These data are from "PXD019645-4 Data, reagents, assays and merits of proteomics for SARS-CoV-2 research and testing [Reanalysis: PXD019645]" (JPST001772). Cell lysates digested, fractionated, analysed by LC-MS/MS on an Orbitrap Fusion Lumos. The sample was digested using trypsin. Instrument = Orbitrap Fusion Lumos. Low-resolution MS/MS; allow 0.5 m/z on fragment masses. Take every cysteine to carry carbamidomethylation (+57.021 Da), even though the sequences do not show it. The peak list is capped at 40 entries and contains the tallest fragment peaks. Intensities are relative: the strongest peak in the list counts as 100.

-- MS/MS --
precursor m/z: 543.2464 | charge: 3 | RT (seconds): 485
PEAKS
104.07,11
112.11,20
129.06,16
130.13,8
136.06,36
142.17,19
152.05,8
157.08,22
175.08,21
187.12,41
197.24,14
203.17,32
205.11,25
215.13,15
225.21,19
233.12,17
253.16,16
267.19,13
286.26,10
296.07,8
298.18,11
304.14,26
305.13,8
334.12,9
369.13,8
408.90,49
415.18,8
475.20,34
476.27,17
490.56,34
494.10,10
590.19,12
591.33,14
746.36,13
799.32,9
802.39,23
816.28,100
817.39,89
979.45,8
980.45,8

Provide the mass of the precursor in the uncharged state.
1626.717 Da, calculated as (m/z − 1.00728) × 3.

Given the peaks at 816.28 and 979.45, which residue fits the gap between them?
The gap is 163.17, which matches tyrosine (Y), residue mass 163.06.

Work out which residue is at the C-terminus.
R, arginine.

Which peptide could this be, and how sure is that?
LTTMAMYPEDHYR (99%)

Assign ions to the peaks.
mz,ion
104.07,imm. M
136.06,imm. Y
157.08,y1-H2O
175.08,y1
187.12,a2
197.24,b2-H2O
215.13,b2
298.18,b3-H2O
408.90,y6++
475.20,y3
490.56,y7++
590.19,y4
591.33,y9++
799.32,y6-NH3
816.28,y6
979.45,y7

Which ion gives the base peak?
You are looking at y6 at m/z 816.28, which corresponds to the last 6 residues (PEDHYR), charge 1+.

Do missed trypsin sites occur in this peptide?
None.

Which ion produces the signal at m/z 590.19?
m/z 590.19 = y4; the last 4 residues (DHYR), charge 1+.

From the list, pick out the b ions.
b2.